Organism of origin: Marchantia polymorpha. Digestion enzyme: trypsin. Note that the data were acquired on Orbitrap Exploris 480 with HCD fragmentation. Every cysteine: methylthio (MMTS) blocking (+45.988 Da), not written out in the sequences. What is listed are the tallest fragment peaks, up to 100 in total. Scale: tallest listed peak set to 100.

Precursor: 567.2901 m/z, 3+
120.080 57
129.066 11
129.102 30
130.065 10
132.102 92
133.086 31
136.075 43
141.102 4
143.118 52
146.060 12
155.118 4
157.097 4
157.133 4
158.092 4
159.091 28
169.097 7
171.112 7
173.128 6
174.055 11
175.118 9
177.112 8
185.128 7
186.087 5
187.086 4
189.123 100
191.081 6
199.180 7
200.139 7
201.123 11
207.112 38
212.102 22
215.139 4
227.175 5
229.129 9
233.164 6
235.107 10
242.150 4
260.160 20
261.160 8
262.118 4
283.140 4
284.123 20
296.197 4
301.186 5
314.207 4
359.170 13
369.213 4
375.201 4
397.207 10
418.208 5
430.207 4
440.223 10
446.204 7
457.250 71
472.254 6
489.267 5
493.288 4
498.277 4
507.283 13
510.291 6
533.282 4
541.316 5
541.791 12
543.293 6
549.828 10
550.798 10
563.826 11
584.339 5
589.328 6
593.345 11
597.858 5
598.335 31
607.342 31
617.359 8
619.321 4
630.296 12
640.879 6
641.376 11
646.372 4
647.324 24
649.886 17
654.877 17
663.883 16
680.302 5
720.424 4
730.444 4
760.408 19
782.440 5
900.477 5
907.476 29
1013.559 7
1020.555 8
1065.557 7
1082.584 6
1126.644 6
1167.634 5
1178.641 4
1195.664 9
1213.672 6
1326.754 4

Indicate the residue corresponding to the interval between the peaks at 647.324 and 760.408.
Gap: 113.084 | Match: leucine or isoleucine (L/I) | Residue mass: 113.084

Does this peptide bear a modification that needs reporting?
Yes (oxidation to kynurenine on W10).

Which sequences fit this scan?
AYSPNFLFLW[Trp->Kynurenin]PNAR (90%)

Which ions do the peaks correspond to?
  120.080 imm(F)
  136.075 imm(Y)
  158.092 y(1)-NH3
  159.091 imm(W)
  175.118 y(1)
  207.112 a(2)
  229.129 y(4)++
  235.107 b(2)
  283.140 internal PNA
  359.170 internal PNF
  375.201 internal NFL
  440.223 y(4)-NH3
  446.204 internal SPNF
  457.250 y(4)
  472.254 internal PNFL
  619.321 internal PNFLF
  630.296 y(5)-NH3
  647.324 y(5)
  680.302 b(6)
  760.408 y(6)
  907.476 y(7)
  1020.555 y(8)
  1167.634 y(9)